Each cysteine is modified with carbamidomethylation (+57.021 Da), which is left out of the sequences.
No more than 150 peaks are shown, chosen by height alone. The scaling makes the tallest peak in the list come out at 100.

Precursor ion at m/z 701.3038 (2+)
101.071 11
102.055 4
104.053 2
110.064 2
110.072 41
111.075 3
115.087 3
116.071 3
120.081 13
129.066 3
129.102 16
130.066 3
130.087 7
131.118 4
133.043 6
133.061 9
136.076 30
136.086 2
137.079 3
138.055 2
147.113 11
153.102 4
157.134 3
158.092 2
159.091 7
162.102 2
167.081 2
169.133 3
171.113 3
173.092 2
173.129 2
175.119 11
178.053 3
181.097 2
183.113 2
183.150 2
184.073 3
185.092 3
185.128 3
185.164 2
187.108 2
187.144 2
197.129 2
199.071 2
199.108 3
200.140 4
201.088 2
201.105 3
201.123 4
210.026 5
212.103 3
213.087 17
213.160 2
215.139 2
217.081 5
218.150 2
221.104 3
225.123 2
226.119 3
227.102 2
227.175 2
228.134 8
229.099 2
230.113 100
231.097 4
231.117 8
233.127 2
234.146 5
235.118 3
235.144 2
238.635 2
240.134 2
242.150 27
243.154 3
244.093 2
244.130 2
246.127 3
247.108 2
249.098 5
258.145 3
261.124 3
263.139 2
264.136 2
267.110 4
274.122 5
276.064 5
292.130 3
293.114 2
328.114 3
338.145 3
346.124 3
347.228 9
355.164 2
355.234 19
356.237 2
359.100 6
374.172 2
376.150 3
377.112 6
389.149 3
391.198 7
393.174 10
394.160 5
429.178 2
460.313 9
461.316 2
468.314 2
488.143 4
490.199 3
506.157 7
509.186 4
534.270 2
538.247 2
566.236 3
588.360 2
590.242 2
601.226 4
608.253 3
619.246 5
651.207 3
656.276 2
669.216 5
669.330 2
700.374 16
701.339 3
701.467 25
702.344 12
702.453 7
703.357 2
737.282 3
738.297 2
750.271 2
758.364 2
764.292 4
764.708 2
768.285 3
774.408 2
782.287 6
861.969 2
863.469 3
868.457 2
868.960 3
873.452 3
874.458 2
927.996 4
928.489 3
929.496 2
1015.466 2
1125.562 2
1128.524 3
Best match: ICDTEYVQYPN (confidence 99%)
Molecular formula: C61H88N14O22S | Calculated monoisotopic mass: 1400.5918 Da | Precursor mass error: +0.9 ppm | Backbone bonds with an ion: 8 of 10 | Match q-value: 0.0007 | Observed mass: 1400.593 Da | Peptide ends: one end was not made by the enzyme | Residues the ladder does not order: I1-C2, V7-Q8
Peak annotations:
133.06 y1
230.11 y2
393.17 y3
274.12 b2
389.15 b3
490.20 b4
619.25 b5
782.29 b6
212.10 y2-18
213.09 y2-17
376.15 y3-17
601.23 b5-18
764.29 b6-18
246.13 a2
328.11 DTE-18 internal
346.12 DTE internal
359.10 CDT-18 internal
377.11 CDT internal
391.20 YVQ internal
394.16 TEY internal
506.16 CDTE internal
509.19 DTEY internal
101.07 imm(Q)
102.06 imm(E)
133.04 imm(C(cam))
136.08 imm(Y)
137.08 imm(Y) M+1
231.12 y2 M+1

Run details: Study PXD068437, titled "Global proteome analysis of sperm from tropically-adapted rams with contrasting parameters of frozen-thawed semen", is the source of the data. The sample derives from Ovis aries. The sample: strain: hair sheep. Digestion enzyme: trypsin. MS instrument: Q Exactive Plus.